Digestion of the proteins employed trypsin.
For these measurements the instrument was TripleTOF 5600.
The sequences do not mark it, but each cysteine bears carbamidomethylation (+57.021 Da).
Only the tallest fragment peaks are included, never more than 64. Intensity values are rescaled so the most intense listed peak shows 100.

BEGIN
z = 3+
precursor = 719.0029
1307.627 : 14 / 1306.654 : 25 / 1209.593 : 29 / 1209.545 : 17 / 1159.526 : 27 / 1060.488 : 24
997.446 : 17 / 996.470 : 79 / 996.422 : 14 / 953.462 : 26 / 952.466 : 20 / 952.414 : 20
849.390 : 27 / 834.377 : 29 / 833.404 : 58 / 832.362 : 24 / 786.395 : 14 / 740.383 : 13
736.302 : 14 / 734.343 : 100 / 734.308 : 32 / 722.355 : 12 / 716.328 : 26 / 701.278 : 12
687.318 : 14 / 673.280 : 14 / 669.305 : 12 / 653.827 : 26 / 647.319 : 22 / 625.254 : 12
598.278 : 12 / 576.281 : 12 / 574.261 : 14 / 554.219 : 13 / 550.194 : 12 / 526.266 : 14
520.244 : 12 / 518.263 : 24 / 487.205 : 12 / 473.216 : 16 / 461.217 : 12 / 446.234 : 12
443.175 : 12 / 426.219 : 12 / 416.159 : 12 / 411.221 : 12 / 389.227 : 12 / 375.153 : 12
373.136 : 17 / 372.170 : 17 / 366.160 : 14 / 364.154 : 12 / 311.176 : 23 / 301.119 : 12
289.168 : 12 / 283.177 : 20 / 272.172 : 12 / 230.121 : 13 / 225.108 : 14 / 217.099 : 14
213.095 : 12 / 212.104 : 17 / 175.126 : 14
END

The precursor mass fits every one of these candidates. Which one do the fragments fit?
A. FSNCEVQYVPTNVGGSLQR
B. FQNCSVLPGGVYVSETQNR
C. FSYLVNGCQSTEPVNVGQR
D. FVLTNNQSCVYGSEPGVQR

B
Per candidate, the matched b and y ions number 0 for A, 11 for B, 1 for C and 0 for D.

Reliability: almost certain, 99%
Peak assignments:
212.104: int(PGG)
372.170: b3-H2O
518.263: y4
647.319: y5
653.827: y12(2+)
716.328: y6-H2O
734.343: y6
736.302: b6
832.362: b7-NH3
833.404: y7
849.390: b7
996.470: y8
1060.488: b10
1209.593: y11
1306.654: y12